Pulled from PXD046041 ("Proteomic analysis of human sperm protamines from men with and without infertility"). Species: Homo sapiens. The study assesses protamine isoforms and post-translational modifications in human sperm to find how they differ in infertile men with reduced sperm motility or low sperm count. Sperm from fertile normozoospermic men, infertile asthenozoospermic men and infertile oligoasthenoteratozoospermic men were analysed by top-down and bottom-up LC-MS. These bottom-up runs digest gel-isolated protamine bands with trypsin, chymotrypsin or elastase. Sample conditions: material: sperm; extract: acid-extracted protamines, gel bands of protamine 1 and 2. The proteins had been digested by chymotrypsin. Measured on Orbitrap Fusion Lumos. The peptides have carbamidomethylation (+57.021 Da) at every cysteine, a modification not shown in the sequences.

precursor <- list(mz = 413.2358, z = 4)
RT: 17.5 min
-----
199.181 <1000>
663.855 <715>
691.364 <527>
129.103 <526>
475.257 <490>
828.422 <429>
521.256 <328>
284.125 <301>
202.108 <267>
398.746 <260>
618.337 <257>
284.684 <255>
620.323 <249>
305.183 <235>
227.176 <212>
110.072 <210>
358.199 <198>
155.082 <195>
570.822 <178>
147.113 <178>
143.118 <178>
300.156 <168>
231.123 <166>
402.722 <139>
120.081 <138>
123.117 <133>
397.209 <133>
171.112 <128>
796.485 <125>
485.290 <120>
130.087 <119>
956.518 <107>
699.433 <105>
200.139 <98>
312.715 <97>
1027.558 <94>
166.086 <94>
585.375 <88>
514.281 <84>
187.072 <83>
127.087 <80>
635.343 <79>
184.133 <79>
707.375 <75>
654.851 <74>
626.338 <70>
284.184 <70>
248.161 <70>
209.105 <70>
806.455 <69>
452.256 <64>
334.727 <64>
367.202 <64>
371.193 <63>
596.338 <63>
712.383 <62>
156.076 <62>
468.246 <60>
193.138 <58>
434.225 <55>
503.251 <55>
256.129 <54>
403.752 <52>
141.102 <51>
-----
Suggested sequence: LLPGELAKHAVSEGTK
Assignment confidence: very high
Modifications: none | Molecular formula: C73H124N20O23 | Monoisotopic mass: 1648.9148 Da | Error: -0.4 ppm | Cleavages seen: 14 of 15 | Neutral mass: 1648.914 Da | Order taken from the database: none
What each peak is:
Imm-H: 110.072
int(PG-CO): 127.087
y1-H2O: 129.103
y1-NH3: 130.087
int(AV-CO): 143.118
y1: 147.113
int(PG): 155.082
int(AV): 171.112
int(GE): 187.072
a2: 199.181
int(AK): 200.139
y4-NH3 2+: 209.105
b2: 227.176
y2: 248.161
int(PGE): 284.125
int(GEL): 300.156
y3: 305.183
int(GELA): 371.193
int(LPGE): 397.209
y4: 434.225
int(PGELA): 468.246
y14 3+: 475.257
y5-H2O: 503.251
y10 2+: 514.281
y5: 521.256
y11 2+: 570.822
int(PGELAK): 596.338
y6: 620.323
y12-H2O 2+: 626.338
y12 2+: 635.343
y13-H2O 2+: 654.851
y13 2+: 663.855
y7: 691.364
y14 2+: 712.383
y8: 828.422
y9: 956.518
y10: 1027.558